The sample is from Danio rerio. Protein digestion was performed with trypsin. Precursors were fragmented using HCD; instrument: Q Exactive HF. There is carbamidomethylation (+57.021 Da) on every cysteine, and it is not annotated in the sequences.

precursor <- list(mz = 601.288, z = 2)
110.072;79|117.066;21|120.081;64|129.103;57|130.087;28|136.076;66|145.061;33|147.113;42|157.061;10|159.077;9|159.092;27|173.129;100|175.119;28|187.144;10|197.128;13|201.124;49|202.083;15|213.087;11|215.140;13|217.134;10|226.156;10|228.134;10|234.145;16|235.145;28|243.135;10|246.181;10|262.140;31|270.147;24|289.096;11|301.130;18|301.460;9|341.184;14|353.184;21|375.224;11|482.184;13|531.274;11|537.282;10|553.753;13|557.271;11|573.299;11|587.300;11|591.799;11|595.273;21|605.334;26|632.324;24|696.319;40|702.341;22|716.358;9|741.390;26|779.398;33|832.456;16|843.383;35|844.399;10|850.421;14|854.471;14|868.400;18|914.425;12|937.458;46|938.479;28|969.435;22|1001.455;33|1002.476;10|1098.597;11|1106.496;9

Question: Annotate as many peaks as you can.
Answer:
175.119	y1 +R
482.184	y3 +CM(+15.99)
595.273	y4 +L
696.319	y5 +T
843.383	y6 +F
914.425	y7 +A
1001.455	y8 +S
201.124	b2 +SL
531.274	y4-CH4SO
632.324	y5-CH4SO
850.421	y7-CH4SO
937.458	y8-CH4SO
270.147	b3-H2O
341.184	b4-H2O
173.129	a2
120.081	immonium F

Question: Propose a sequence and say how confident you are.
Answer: SLSAFTLCM(+15.99)R
Conf.: 0.99

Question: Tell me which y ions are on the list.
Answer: y1, y3, y4, y5, y6, y7 and y8.

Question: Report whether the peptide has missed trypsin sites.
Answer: None were missed.

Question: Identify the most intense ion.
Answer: Ion a2 is the peak at m/z 173.129: the first 2 residues (SL), charge 1+, minus CO.